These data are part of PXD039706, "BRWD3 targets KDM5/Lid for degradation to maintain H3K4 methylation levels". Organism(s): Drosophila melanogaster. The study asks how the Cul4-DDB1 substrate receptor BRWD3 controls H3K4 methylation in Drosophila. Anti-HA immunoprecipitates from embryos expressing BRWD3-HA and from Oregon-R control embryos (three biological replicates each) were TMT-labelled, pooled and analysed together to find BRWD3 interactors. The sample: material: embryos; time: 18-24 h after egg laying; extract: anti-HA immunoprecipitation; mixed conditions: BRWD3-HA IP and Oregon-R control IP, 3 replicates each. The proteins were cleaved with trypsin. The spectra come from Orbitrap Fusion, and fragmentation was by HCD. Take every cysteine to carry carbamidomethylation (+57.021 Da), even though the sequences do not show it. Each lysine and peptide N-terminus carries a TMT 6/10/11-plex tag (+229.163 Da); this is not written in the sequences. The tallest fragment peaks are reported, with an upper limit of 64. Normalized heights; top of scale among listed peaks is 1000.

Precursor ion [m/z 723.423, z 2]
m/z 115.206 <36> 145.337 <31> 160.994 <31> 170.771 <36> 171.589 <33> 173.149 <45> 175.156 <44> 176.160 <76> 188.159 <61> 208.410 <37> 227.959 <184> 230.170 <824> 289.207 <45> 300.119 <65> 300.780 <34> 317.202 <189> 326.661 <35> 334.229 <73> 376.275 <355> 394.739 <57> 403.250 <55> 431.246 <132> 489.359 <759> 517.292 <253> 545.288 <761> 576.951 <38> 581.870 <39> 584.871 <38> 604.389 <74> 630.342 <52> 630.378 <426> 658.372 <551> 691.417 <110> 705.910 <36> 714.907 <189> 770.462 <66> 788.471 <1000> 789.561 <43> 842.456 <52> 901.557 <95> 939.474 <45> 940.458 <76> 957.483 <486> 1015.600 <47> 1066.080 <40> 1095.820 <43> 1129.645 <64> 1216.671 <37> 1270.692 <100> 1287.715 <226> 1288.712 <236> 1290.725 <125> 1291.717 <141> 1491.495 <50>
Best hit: SNNLPSDIK (very strong)
Molecular formula: C57[13C]8H110N14[15N]2O20 | Monoisotopic mass: 1444.8291 Da | Matched intensity: 77% | Bonds covered: 8 of 8 | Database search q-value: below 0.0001 | Source protein: Ferrochelatase, mitochondrial (FeCh, Q9V9S8) | Taxon: Drosophila melanogaster | Observed mass: 1444.831 Da
Fragment assignments: tag ion (230.170); a1 (289.207); internal PSD (300.119); b1 (317.202); y1 (376.275); y5^2 (394.739); a2 (403.250); b2 (431.246); y2 (489.359); a3 (517.292); b3 (545.288); y3 (604.389); a4 (630.378); b4 (658.372); y4 (691.417); prec-17^2 (714.907); y5-18 (770.462); y5 (788.471); b6 (842.456); y6 (901.557); b7-18 (939.474); b7-17 (940.458); b7 (957.483); y7 (1015.600); y8 (1129.645)